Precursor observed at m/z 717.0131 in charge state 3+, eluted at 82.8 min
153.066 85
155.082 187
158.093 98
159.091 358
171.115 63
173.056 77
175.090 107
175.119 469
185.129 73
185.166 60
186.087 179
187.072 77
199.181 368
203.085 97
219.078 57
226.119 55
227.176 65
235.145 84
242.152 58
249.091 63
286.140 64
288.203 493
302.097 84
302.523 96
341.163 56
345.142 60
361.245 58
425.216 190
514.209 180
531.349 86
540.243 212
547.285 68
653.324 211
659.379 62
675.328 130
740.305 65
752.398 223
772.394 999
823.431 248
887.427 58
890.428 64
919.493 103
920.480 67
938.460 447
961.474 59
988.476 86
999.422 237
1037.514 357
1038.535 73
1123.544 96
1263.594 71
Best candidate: M[Oxidation]HAASPESTAIVDAVLDYSR
Confidence: 99%
Formula: C91H145N25O33S; Precursor mass error: +0.8 ppm; Intensity explained: 33%; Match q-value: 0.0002; Precursor neutral mass: 2148.017 Da; Order not fixed by the main ion series: M1-S5, P6-E7, S8-A10, I11-V12, Y18-S19
Fragment matches:
mz,ion
158.093,y1-NH3
175.119,y1
286.140,internal VDA
425.216,y3
514.209,b5
540.243,y4
653.324,y5
740.305,b7
752.398,y6
823.431,y7
938.460,y8
999.422,b10

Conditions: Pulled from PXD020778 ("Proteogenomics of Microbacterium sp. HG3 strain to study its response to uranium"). The sample is from Microbacterium sp. Conditions of this sample: strain: HG3. The proteins had been digested by trypsin. These spectra were measured on Q Exactive HF.